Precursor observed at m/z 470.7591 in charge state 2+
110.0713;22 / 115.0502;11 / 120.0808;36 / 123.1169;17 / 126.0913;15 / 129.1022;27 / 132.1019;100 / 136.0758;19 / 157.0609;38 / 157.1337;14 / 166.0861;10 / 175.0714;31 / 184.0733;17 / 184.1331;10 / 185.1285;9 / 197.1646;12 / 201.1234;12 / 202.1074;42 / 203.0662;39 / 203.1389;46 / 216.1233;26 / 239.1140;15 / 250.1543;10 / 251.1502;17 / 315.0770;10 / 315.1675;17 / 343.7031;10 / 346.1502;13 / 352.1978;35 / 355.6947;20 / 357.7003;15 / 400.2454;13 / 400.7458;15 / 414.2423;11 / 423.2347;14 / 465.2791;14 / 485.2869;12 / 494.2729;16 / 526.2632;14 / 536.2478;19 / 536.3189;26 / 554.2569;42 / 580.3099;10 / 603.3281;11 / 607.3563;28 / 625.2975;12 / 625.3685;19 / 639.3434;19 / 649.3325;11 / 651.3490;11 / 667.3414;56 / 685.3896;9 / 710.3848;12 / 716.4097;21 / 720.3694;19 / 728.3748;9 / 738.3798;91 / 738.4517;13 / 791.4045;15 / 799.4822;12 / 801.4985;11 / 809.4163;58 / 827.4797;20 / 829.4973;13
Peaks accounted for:
* 132.10 = y(1)
* 203.14 = y(2)
* 625.37 = y(6)
* 738.45 = y(7)
* 203.07 = b(2)
* 554.26 = b(5)
* 667.34 = b(6)
* 738.38 = b(7)
* 809.42 = b(8)
* 185.13 = y(2)-H2O
* 607.36 = y(6)-H2O
* 536.25 = b(5)-H2O
* 649.33 = b(6)-H2O
* 720.37 = b(7)-H2O
* 791.40 = b(8)-H2O
* 175.07 = a(2)
* 526.26 = a(5)
* 639.34 = a(6)
* 710.38 = a(7)
* 239.11 = TH internal
* 251.15 = HL internal
* 352.20 = LTH internal
* 423.23 = THLA internal
* 465.28 = LTHL internal
* 110.07 = H immonium
Proposed sequence: SDLTHLAAL (confident, 99%)
Modified residues: none | Bond coverage: 6 of 8 | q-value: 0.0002 | Protein's organism: Homo sapiens | Observed mass: 939.504 Da

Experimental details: The sample comes from Homo sapiens. Sample conditions: extract: HLA-I bound peptides (immunoprecipitation). The spectra come from peptides that were not subjected to protease digestion. Note that the data were acquired on Orbitrap Fusion Lumos with HCD fragmentation.